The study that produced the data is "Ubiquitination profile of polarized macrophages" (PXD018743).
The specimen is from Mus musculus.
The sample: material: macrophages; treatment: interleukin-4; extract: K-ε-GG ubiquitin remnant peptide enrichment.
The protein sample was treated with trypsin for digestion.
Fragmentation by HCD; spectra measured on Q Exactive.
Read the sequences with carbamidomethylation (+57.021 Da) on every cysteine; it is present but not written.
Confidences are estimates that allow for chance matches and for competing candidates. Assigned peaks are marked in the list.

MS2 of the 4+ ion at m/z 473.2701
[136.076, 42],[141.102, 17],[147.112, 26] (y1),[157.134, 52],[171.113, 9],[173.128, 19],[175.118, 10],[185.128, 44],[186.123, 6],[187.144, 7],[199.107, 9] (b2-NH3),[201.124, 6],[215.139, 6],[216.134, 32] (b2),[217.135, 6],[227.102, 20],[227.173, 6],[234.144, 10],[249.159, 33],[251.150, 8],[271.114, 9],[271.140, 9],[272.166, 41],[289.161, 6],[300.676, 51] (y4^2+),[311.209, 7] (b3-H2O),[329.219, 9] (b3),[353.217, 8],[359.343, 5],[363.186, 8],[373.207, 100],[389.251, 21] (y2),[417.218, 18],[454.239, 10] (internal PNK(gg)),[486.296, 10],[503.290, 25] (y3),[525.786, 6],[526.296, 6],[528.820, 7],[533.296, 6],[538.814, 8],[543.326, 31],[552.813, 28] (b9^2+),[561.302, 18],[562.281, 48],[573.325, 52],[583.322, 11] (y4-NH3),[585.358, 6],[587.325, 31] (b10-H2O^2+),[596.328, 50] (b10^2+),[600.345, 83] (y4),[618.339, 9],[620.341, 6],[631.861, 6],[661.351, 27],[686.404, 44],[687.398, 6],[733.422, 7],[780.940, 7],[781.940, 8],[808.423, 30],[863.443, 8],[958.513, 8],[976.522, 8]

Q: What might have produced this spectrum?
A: SKLDFLRPFSVPNK(gg)K - 95%

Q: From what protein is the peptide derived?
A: Proteasome subunit beta type-7 (Psmb7, P70195), residues 224 to 238.

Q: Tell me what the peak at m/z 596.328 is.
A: The signal at m/z 596.328 is annotated b10^2+: the first 10 residues (SKLDFLRPFS), charge 2+.

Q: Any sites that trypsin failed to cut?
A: The peptide has 1, after K2.

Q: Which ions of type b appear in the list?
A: b2, b3, b9 and b10.